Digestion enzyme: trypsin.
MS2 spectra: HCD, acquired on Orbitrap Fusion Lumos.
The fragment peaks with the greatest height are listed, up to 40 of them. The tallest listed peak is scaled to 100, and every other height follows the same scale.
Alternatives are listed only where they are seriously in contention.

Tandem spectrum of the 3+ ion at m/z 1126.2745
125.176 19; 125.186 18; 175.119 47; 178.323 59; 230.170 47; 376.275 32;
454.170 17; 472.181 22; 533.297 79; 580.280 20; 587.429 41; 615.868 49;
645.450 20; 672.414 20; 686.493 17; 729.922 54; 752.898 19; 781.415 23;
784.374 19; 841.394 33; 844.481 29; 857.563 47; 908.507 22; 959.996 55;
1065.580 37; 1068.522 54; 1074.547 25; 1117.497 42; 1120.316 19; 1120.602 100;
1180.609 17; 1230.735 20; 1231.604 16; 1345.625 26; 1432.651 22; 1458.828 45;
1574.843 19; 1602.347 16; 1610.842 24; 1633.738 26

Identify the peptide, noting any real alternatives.
(+229.16)-K(+229.16)VGNPFELDTQQGPQVDK(+229.16)EQFER
Confidence in the match: firm
Lower-ranked matches: none found

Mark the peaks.
* 175.119 = y1+
* 1065.580 = y6+
* 533.297 = y6++
* 1180.609 = y7+
* 752.898 = y10++
* 781.415 = y11++
* 959.996 = y14++
* 587.429 = b1+
* 686.493 = b2+
* 857.563 = b4+
* 1230.735 = b7+
* 615.868 = b7++
* 672.414 = b8++
* 1458.828 = b9+
* 729.922 = b9++
* 844.481 = b11++
* 908.507 = b12++
* 1120.602 = parent-NH3+++
* 230.170 = whole tag

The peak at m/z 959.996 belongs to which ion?
The peak at m/z 959.996 comes from y14++, that is, the last 14 residues (TQQGPQVDKEQFER), charge 2+.

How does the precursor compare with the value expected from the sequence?
The calculated m/z comes out at 1126.2750, for an error of -0.4 ppm.

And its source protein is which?
Aldehyde dehydrogenase X, mitochondrial (ALDH1B1, P30837), residues 347 to 369.

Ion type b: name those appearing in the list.
b1, b2, b4, b7, b8, b9, b11 and b12.